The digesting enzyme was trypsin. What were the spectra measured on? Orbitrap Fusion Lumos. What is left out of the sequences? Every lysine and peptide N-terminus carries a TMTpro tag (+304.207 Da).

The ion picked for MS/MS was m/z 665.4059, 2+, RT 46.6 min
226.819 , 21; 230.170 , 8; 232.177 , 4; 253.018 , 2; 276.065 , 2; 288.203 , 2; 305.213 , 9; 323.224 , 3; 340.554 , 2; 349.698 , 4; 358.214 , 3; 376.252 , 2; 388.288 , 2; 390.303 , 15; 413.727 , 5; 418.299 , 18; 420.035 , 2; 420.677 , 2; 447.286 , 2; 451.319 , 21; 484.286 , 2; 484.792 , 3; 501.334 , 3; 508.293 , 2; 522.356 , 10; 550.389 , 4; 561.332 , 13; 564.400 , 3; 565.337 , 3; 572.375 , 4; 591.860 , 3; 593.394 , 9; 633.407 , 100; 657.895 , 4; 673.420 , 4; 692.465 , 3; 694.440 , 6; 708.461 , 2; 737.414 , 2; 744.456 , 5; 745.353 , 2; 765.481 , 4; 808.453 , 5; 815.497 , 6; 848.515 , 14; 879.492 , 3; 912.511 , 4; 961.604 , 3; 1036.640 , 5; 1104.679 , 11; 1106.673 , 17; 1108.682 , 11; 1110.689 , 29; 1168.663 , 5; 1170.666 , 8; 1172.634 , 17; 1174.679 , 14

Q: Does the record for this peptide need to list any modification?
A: Yes; oxidation on M2.

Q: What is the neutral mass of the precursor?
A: Result 1328.797 Da; calc: (m/z − 1.00728) × 2.

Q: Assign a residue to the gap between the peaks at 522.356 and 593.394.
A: The two peaks differ by 71.038; this matches alanine (A), residue mass 71.037.

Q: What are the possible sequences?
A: IM[Oxidation]ATAAK, probability 0.99

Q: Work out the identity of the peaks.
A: 305.213 = tag ion; 390.303 = a1; 418.299 = b1; 451.319 = y1; 501.334 = b2-CH4SO; 522.356 = y2; 565.337 = b2; 572.375 = b3-CH4SO; 593.394 = y3; 633.407 = precursor-CH4SO++; 673.420 = b4-CH4SO; 694.440 = y4; 737.414 = b4; 744.456 = b5-CH4SO; 765.481 = y5; 808.453 = b5; 815.497 = b6-CH4SO; 848.515 = y6-CH4SO; 879.492 = b6; 912.511 = y6